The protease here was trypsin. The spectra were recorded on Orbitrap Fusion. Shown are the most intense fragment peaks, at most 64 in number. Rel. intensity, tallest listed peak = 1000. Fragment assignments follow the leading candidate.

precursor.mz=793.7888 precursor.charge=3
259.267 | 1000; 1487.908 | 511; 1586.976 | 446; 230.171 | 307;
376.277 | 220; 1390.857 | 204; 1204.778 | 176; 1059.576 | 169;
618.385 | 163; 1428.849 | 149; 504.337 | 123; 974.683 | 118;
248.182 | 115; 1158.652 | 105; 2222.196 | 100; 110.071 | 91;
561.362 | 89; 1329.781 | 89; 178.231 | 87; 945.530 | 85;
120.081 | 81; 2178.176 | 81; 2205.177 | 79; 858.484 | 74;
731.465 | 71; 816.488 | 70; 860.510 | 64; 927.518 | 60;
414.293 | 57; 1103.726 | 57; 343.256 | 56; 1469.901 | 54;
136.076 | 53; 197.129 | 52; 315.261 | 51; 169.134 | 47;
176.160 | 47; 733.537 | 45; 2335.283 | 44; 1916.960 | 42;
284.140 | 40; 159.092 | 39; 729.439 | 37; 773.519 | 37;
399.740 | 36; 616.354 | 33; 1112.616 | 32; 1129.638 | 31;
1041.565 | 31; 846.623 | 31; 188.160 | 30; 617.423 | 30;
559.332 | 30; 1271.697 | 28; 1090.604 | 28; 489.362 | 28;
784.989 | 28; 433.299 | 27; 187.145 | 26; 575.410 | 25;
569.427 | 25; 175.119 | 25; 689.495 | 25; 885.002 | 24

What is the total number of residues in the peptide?
17 residues long.

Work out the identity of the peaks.
376.28 y1; 504.34 y2; 617.42 y3; 731.47 y4; 860.51 y5; 343.26 b1; 414.29 b2; 561.36 b3; 618.39 b4; 816.49 b6; 945.53 b7; 1059.58 b8; 1158.65 b9; 927.52 b7-H2O; 1041.57 b8-H2O; 315.26 a1; 120.08 Imm-F; 230.17 cleaved tag

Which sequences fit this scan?
(+229.16)-IAFGPTENVFTIENLQK(+229.16) (strong, 90%)

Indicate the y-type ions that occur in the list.
y1, y2, y3, y4 and y5.